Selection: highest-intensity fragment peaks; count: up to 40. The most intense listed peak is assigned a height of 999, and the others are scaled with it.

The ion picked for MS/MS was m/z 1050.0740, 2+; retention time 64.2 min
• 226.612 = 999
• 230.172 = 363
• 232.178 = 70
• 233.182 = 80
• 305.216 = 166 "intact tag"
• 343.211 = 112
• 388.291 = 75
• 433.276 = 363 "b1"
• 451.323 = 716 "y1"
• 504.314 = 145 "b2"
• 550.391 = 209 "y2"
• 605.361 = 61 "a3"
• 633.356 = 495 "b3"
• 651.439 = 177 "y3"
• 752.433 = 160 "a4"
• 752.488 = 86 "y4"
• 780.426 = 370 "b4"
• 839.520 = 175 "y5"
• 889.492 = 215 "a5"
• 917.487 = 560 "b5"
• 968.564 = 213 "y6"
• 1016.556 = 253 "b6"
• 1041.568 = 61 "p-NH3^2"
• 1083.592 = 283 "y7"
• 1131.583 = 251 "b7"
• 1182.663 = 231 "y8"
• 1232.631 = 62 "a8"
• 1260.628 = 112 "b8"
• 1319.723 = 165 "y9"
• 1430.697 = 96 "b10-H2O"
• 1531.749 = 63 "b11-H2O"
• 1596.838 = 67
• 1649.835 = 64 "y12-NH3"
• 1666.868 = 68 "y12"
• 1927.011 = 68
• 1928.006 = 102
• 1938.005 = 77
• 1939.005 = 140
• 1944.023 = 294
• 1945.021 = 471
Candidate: [TMTpro]-QAEFHVDESTTVK[TMTpro], probability 0.99
PTMs: a TMTpro tag on the N-terminus and a TMTpro tag on K13 | Theoretical neutral mass: 2098.1192 Da | Error: +6.8 ppm | Intensity explained: 67% | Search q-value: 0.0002 | Order not shown by the fragments: none

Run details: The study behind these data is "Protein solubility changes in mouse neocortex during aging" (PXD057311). Derived from Mus musculus. Conditions of this sample: run type: fraction series; material: neocortex; fraction: basic pH fraction 54. Protein cleavage by trypsin. The instrument was Orbitrap Exploris 480, and the fragmentation method was HCD.